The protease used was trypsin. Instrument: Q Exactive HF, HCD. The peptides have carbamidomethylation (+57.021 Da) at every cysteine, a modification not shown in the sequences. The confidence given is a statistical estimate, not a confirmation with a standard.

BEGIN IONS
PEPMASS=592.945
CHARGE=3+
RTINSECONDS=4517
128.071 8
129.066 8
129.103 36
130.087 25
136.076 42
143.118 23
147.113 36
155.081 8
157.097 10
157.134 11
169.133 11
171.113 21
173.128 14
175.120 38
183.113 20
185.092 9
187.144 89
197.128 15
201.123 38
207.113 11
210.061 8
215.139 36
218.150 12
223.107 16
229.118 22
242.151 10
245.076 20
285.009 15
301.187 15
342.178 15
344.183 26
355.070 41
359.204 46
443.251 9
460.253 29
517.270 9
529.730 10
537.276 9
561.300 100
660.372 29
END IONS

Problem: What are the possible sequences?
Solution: {"TIEVADDEDEVTTPSR": "very strong, 99%"}

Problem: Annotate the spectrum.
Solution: y(1) 175.120, y(3) 359.204, y(4) 460.253, y(5) 561.300, y(6) 660.372, b(2) 215.139, b(3) 344.183, b(4) 443.251, y(3)-NH3 342.178, b(2)-H2O 197.128, a(2) 187.144, VA-CO internal 143.118, PS-CO internal 157.097, VA internal 171.113, VT-CO internal 173.128, VT-H2O internal 183.113, PS internal 185.092, VT internal 201.123, EV internal 229.118, DE internal 245.076

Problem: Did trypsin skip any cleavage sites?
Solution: Missed cleavages: none.

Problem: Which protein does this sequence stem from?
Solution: Uncharacterized protein (CELE_T09B4.5, O02155, Caenorhabditis elegans), residues 131 to 146.